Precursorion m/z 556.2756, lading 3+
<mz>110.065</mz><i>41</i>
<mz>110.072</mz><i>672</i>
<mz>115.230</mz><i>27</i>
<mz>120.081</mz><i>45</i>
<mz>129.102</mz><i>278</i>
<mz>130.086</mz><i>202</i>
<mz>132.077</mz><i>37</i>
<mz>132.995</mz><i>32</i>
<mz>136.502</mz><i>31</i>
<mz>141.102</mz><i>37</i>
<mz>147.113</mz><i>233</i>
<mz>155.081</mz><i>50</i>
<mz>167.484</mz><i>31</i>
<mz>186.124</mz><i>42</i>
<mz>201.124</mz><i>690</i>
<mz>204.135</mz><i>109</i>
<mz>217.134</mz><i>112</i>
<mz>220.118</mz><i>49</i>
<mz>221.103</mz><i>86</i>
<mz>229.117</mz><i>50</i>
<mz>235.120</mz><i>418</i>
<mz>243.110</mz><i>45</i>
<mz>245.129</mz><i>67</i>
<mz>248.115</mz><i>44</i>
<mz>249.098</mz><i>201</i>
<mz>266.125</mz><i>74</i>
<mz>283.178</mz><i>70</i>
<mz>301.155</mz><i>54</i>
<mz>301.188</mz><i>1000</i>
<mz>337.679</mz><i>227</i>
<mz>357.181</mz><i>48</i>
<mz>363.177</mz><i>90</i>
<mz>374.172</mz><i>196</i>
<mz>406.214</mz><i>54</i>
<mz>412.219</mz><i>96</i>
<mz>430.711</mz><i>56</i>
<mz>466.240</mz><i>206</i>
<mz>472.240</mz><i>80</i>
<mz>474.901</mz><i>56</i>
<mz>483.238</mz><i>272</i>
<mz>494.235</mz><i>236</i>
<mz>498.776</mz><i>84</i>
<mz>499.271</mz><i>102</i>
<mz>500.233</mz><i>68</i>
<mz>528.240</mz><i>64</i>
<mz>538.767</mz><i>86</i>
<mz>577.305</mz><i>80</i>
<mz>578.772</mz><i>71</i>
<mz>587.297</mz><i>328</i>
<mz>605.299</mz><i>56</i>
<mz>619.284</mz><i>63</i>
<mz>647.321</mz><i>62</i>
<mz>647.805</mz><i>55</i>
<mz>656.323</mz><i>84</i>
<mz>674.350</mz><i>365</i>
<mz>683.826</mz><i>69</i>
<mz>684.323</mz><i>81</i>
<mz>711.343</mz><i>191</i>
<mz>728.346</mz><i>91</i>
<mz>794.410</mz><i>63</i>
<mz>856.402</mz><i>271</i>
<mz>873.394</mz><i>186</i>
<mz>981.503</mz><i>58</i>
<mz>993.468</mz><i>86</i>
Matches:
  DLQHPHQHPFEPGK [near certain]
Modifications: none
Elemental formula: C75H107N23O21
Calculated mass: 1665.8012 Da
Stretches of unproven order: D1-L2
Marked peaks: H immonium = 110.072 | F immonium = 120.081 | y1-H2O = 129.102 | y1-NH3 = 130.086 | y1 = 147.113 | PG internal = 155.081 | y2-H2O = 186.124 | a2 = 201.124 | y2 = 204.135 | PF-CO internal = 217.134 | b2 = 229.117 | HP internal = 235.120 | PF internal = 245.129 | QH internal = 266.125 | y3-H2O = 283.178 | y3 = 301.188 | y6++ = 337.679 | b3 = 357.181 | QHP internal = 363.177 | PFE internal = 374.172 | y7++ = 406.214 | y4-H2O = 412.219 | a4 = 466.240 | b4 = 494.235 | QHPH internal = 500.233 | y9++ = 538.767 | y5 = 577.305 | y10-NH3++ = 578.772 | y10++ = 587.297 | b10++ = 619.284 | y11-NH3++ = 647.321 | y6 = 674.350 | b11++ = 683.826 | b11++ isotope = 684.323 | y12-NH3++ = 711.343 | b6 = 728.346 | b7 = 856.402 | b8 = 993.468

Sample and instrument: The sample material stems from Homo sapiens. Tandem mass spectra were obtained by HCD.